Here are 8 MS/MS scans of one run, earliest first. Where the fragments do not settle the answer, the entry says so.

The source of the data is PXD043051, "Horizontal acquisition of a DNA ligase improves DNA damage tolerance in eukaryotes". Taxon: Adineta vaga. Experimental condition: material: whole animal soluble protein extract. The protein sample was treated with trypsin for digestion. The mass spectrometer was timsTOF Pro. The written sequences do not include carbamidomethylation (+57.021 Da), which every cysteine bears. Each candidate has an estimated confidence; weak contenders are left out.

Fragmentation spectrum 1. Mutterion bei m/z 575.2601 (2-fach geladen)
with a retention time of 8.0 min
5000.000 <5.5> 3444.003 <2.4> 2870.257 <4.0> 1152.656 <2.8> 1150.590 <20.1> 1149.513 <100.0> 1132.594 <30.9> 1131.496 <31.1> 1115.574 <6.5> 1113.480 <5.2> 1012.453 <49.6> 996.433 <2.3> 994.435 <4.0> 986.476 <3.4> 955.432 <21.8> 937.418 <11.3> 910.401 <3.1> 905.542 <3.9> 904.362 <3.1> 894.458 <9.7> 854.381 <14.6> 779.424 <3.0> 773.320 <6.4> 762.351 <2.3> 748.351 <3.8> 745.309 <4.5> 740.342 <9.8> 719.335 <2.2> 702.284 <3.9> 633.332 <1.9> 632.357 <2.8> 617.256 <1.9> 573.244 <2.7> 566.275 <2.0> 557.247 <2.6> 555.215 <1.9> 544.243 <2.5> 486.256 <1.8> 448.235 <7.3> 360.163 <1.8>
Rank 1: HGTNYEAMAR
Confidence: 99%
Also possible: n/a
Molecular formula: C47H72N16O16S
Share of listed intensity explained: 59%
Observed mass: 1148.506 Da
Identified fragments: 448.235 -> y4; 573.244 -> b5; 702.284 -> b6; 740.342 -> y6; 773.320 -> b7; 854.381 -> y7; 904.362 -> b8; 937.418 -> y8-H2O; 955.432 -> y8; 994.435 -> y9-H2O; 1012.453 -> y9; 1149.513 -> parent

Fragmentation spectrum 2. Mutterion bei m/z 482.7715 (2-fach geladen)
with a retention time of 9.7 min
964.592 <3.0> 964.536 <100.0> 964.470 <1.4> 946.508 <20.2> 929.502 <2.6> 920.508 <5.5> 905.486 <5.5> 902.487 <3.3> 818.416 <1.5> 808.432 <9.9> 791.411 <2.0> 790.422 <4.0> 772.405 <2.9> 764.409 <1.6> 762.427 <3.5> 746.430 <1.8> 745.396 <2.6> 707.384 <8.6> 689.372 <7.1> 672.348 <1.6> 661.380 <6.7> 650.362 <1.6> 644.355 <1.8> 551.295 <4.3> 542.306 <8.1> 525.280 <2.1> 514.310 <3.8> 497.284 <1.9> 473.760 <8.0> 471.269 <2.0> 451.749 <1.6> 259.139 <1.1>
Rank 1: RTGVGAFTR
Confidence: 99%
Also possible: n/a
Molecular formula: C41H69N15O12
Share of listed intensity explained: 73%
Observed mass: 963.528 Da
Identified fragments: 259.139 -> y2-NH3; 471.269 -> b5; 514.310 -> a6; 525.280 -> b6-NH3; 542.306 -> b6; 551.295 -> y5; 650.362 -> y6; 661.380 -> a7; 672.348 -> b7-NH3; 689.372 -> b7; 707.384 -> y7; 762.427 -> a8; 772.405 -> b8-H2O; 790.422 -> b8; 791.411 -> y8-NH3; 808.432 -> y8; 964.536 -> parent

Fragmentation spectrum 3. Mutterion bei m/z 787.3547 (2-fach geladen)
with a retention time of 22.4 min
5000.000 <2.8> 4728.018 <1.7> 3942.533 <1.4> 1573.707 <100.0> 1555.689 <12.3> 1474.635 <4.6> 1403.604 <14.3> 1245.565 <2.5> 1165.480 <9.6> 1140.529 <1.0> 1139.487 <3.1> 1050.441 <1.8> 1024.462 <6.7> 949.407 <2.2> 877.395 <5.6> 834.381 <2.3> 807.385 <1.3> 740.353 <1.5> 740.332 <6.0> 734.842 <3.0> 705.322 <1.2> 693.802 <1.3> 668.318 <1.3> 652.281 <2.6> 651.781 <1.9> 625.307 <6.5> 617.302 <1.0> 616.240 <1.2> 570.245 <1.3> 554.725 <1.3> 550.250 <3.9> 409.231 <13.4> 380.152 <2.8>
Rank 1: VATYDFHDTDPHR
Confidence: 99%
Also possible: n/a
Molecular formula: C69H96N20O23
Share of listed intensity explained: 82%
Observed mass: 1572.695 Da
Identified fragments: 409.231 -> y3; 550.250 -> b5; 570.245 -> y9^2+; 625.307 -> y5; 651.781 -> y10^2+; 652.281 -> y10^2+ iso1; 740.332 -> y6; 834.381 -> b7; 877.395 -> y7; 949.407 -> b8; 1024.462 -> y8; 1139.487 -> y9; 1165.480 -> b10; 1403.604 -> y11; 1474.635 -> y12; 1573.707 -> parent

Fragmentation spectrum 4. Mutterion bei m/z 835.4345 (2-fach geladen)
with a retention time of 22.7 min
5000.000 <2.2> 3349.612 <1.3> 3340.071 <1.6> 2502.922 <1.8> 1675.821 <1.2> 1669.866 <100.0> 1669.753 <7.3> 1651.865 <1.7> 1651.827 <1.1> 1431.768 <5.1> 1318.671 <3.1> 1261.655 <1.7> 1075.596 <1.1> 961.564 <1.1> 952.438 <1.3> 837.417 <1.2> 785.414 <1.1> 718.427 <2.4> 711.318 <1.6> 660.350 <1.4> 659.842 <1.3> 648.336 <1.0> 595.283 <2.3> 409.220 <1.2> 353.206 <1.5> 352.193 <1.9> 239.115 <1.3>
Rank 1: THLGPVINKDQYER
Confidence: 90%
Also possible: n/a
Molecular formula: C73H116N22O23
Share of listed intensity explained: 82%
Observed mass: 1668.854 Da
Identified fragments: 239.115 -> b2; 352.193 -> b3; 409.220 -> b4; 595.283 -> y4; 659.842 -> y11^2+; 718.427 -> b7; 952.438 -> y7; 1075.596 -> b10; 1261.655 -> y10; 1318.671 -> y11; 1431.768 -> y12; 1669.866 -> parent

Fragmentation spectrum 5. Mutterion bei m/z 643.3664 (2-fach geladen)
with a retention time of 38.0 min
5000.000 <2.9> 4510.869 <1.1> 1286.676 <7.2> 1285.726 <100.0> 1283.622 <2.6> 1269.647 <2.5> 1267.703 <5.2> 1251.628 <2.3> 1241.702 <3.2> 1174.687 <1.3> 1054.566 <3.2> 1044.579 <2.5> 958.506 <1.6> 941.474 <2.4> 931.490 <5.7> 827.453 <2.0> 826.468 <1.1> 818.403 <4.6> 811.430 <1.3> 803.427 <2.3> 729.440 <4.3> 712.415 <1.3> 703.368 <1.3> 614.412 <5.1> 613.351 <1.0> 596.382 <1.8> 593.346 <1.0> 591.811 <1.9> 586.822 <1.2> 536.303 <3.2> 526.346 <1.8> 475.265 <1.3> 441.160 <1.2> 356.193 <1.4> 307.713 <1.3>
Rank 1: TLLNDDALVRR
Confidence: 90%
Also possible: n/a
Molecular formula: C54H96N18O18
Share of listed intensity explained: 69%
Observed mass: 1284.718 Da
Identified fragments: 307.713 -> y5^2+; 526.346 -> y4-NH3; 536.303 -> y9^2+; 614.412 -> y5; 712.415 -> y6-NH3; 729.440 -> y6; 826.468 -> y7-H2O; 827.453 -> y7-NH3; 941.474 -> y8-NH3; 958.506 -> y8; 1054.566 -> y9-NH3; 1285.726 -> parent

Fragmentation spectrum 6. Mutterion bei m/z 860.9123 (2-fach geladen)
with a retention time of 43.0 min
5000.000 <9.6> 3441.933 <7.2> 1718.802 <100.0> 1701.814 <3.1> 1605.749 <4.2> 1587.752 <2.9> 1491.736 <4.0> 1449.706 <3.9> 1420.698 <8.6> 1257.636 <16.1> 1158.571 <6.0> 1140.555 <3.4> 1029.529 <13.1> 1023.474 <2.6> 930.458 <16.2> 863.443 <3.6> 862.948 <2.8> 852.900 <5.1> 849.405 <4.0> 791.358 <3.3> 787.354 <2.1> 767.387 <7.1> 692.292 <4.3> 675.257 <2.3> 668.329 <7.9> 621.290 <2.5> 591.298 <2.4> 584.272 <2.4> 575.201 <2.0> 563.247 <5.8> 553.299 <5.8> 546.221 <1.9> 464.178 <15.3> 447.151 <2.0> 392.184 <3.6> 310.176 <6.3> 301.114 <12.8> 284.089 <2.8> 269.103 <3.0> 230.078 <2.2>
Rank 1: NDAYVEVYVDKDYK
Confidence: 99%
Also possible: n/a
Molecular formula: C78H113N17O27
Share of listed intensity explained: 48%
Observed mass: 1719.810 Da
Identified fragments: 230.078 -> b2; 284.089 -> b3-NH3; 301.114 -> b3; 310.176 -> y2; 392.184 -> internal YVE; 447.151 -> b4-NH3; 464.178 -> b4; 546.221 -> b5-NH3; 553.299 -> y4; 563.247 -> b5; 668.329 -> y5; 675.257 -> b6-NH3; 692.292 -> b6; 767.387 -> y6; 791.358 -> b7; 930.458 -> y7; 1029.529 -> y8; 1140.555 -> y9-H2O; 1158.571 -> y9; 1257.636 -> y10; 1420.698 -> y11; 1491.736 -> y12

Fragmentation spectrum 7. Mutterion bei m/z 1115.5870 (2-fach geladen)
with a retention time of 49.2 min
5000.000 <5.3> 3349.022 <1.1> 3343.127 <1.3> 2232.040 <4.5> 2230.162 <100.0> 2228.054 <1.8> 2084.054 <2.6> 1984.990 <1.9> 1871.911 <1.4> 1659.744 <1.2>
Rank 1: HGIGTTHEPWTGEQGAVLLVK
Confidence: 60%
Also possible: n/a
Observed mass: 2229.159 Da
Identified fragments: 1659.744 -> b16; 1871.911 -> b18; 1984.990 -> b19; 2084.054 -> b20; 2230.162 -> parent

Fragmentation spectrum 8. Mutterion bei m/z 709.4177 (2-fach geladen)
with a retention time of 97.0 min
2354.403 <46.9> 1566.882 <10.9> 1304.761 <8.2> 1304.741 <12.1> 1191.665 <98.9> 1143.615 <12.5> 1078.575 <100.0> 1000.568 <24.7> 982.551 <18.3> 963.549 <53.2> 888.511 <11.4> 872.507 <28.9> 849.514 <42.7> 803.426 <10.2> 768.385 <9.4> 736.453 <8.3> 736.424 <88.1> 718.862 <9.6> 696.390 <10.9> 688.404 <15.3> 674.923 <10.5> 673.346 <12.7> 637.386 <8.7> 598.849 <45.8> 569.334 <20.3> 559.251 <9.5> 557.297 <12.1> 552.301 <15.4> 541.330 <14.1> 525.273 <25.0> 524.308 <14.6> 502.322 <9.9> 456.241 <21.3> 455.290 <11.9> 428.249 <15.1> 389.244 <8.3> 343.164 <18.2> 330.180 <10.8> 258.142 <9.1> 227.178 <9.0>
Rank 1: LLLDNIFSILEK
Confidence: 50%
Also possible: ILLDNIFSILEK (50%)
These differ only by I and L, which have the same mass.
Observed mass: 1416.821 Da
Identified fragments for the first candidate: 227.178 -> b2; 258.142 -> y2-H2O; 343.164 -> internal LDN; 389.244 -> y3; 455.290 -> b4; 502.322 -> y4; 552.301 -> b5-NH3; 569.334 -> b5; 736.424 -> y6; 849.514 -> y7; 963.549 -> y8; 1078.575 -> y9; 1191.665 -> y10; 1304.741 -> y11